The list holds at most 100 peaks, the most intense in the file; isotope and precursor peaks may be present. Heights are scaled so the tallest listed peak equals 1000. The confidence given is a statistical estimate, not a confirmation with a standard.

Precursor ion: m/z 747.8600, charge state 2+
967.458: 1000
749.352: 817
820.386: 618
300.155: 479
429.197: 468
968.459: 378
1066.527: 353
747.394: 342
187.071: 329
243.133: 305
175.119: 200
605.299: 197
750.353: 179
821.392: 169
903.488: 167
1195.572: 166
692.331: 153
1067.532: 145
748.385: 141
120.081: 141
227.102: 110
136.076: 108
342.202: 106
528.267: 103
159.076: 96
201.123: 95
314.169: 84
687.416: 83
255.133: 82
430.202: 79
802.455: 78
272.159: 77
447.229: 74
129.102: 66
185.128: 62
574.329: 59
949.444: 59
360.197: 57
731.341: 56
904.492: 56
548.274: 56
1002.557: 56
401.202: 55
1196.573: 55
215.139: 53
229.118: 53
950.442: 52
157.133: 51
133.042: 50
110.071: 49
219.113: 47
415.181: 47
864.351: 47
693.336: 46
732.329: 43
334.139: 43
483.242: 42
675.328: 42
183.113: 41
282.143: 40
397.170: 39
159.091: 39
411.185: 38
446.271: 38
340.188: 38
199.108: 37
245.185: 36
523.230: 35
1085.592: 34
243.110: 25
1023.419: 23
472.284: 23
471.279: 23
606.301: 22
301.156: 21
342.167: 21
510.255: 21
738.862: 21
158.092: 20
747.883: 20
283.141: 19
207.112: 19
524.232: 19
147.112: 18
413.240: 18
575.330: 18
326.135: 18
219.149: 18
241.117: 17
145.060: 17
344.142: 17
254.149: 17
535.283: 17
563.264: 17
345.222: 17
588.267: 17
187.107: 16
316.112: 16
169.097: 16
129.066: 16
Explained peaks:
ion	m/z
imm F	120.081
internal-AG	129.066
internal-GS	145.060
internal-AL-CO	157.133
y_1-NH3	158.092
a_2	159.076
y_1	175.119
internal-AL	185.128
b_2	187.071
internal-EV-CO	201.123
internal-LE-CO	215.139
internal-FA	219.113
internal-EV	229.118
internal-LE	243.133
a_3	272.159
b_3-H2O	282.143
b_3	300.155
b_3 isotope	301.156
internal-ALE	314.169
internal-LEV	342.202
y_3	360.197
a_4	401.202
b_4-H2O	411.185
internal-ALEV	413.240
b_4	429.197
b_4 isotope	430.202
y_4	447.229
b_5-H2O	510.255
b_5	528.267
y_5	548.274
y_6-NH3	588.267
y_6	605.299
y_6 isotope	606.301
b_6	675.328
y_7	692.331
y_7 isotope	693.336
y_8-H2O	731.341
y_8-NH3	732.329
prec-H2O^2	738.862
y_9	820.386
y_9 isotope	821.392
y_10-H2O	949.444
y_10-H2O isotope	950.442
y_10	967.458
y_10 isotope	968.459
y_11	1066.527
y_11 isotope	1067.532
y_12	1195.572
y_12 isotope	1196.573
Top candidate: DALEVFAGSGTSGQR 99%
Modified residues: none
Formula: C62H99N19O24
Theoretical neutral mass: 1493.7110 Da
Explained intensity: 67%
Cleavages seen: 11 of 14
Source protein: Procollagen C-endopeptidase enhancer 1 (PCOLCE, Q15113)
Location: 93-107

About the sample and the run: The sample analysed here came from Homo sapiens. Recorded for this sample: material: urine; clinical group: healthy; extract: protein fraction (ultrafiltration retentate, digested); fraction: fraction 3-5; method: LC-MS/MS, Q Exactive. Precursors were fragmented using HCD.